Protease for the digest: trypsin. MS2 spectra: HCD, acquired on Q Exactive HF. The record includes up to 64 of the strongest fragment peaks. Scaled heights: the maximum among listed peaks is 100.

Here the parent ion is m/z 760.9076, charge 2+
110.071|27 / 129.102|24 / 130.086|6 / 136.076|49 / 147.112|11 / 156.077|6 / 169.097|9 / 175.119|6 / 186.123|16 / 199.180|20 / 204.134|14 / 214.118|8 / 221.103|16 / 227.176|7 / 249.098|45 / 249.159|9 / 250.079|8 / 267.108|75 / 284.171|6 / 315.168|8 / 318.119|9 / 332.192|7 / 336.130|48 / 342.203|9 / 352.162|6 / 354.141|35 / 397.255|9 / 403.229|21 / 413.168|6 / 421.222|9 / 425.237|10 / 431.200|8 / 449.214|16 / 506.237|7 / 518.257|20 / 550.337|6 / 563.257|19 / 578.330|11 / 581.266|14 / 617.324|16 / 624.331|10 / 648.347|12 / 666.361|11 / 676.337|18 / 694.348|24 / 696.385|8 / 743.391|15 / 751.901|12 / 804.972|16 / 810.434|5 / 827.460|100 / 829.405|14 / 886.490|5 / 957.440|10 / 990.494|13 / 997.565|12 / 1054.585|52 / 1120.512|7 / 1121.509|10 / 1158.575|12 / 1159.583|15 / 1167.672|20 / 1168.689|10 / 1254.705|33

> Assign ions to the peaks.
mz,ion
147.11,y_1 +K
204.13,y_2 +G
332.19,y_3 +Q
403.23,y_4 +A
518.26,y_5 +D
617.32,y_6 +V
827.46,y_8 +PI
997.57,y_10 +GI
1054.59,y_11 +G
1167.67,y_12 +I
1254.71,y_13 +S
696.39,y_14^2 +H
267.11,b_2 +EH
354.14,b_3 +S
581.27,b_6 +IGG
694.35,b_7 +I
129.10,y_1-18
130.09,y_1-17
186.12,y_2-18
315.17,y_3-17
810.43,y_8-17
249.10,b_2-18
336.13,b_3-18
449.21,b_4-18
506.24,b_5-18
563.26,b_6-18
676.34,b_7-18
666.36,a_7
751.90,precursor-18^2
425.24,int PIVD
624.33,int PIVDAQ
110.07,imm(H)

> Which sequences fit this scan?
EHSIGGIPIVDAQGK
Chance of being right: 0.99
Probably mixed in: IIDVHPADEPAYEGMQDHLK/3 at m/z 760.03, with b_2 227.18, b_3 342.20, y_3 397.26, b_5 578.33, y_8 957.44, b_9 990.49, y_9 1120.51, b_11 1158.58